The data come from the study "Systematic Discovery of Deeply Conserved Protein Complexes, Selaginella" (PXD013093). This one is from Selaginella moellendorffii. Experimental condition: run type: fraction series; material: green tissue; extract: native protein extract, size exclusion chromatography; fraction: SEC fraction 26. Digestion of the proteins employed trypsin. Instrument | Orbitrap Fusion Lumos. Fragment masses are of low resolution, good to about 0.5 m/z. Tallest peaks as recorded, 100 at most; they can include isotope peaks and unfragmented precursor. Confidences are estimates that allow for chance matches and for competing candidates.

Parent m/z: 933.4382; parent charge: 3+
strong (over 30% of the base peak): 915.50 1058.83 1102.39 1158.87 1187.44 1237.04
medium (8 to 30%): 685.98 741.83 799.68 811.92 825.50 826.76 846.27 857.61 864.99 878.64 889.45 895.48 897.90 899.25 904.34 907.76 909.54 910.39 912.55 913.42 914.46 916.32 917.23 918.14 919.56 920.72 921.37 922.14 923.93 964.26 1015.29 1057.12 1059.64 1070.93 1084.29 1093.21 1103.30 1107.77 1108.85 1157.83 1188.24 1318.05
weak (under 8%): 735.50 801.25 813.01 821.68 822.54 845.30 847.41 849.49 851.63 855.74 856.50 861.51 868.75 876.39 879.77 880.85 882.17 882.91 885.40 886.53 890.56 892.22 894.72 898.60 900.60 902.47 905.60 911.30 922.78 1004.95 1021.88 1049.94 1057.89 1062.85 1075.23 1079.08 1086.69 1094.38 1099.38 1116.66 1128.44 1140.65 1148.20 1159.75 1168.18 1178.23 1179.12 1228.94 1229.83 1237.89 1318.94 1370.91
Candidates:
1. GVAVVGISSNSVATHPEDGPEMMAEDAK (0.90)
Modified residues: none
Formula: C116H188N32O44S2
Precursor error: +1.0 ppm
Cleavages seen: 8 of 27
Protein: glutaredoxin-dependent peroxiredoxin (SELMODRAFT_86039, D8R5M4)
Residues: 53-80
Protein's organism: Selaginella moellendorffii
Stretches of unproven order: G1-V4, N10-V12, A13-G19, P20-K28
Annotation:
y16++ 864.99
b19++ 889.45
y17++ or y27+++ 914.46
y19++ 1015.29
y20++ 1058.83
y21++ 1102.39
y22++ 1158.87
y23++ 1187.44
y24++ 1237.04